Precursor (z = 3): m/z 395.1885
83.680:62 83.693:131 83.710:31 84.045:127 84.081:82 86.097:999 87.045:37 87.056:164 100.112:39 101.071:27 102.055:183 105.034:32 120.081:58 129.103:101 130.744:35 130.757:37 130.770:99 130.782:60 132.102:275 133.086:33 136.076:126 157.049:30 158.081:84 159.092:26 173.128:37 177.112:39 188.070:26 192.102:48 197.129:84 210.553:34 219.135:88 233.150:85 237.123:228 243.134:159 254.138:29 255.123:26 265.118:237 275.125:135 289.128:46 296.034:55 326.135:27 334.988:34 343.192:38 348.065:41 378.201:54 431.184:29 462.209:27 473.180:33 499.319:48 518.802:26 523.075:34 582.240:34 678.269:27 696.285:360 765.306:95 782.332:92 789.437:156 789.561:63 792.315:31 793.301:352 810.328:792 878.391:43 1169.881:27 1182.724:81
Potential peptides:
1. HHYSGNNIEL - firm
Modified residues: none
Molecular formula: C51H74N16O17
Calculated mass: 1182.5418 Da
Error: +1.6 ppm
Matched intensity: 57%
Backbone bonds with an ion: 6 of 9
Taxon: Homo sapiens
Observed mass: 1182.544 Da
Order not fixed by the main ion series: Y3-G5
Peak labels: 86.097: imm L/I, 810.328: b7, 696.285: b6, 793.301: b7-NH3, 132.102: y1, 102.055: imm E, 87.056: imm N, 243.134: y2-H2O, 275.125: b2, 84.045: imm E-H2O, 136.076: imm Y, 782.332: a7, 582.240: b5, 792.315: b7-H2O, 678.269: b6-H2O, 462.209: b8++

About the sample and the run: The material is from Homo sapiens. Conditions of this sample: material: lung tumor tissue; clinical group: non-small cell lung carcinoma; extract: MHC class I immunoprecipitation (W6/32), eluted peptides. Prep note: protease digestion skipped. The instrument was orbitrap.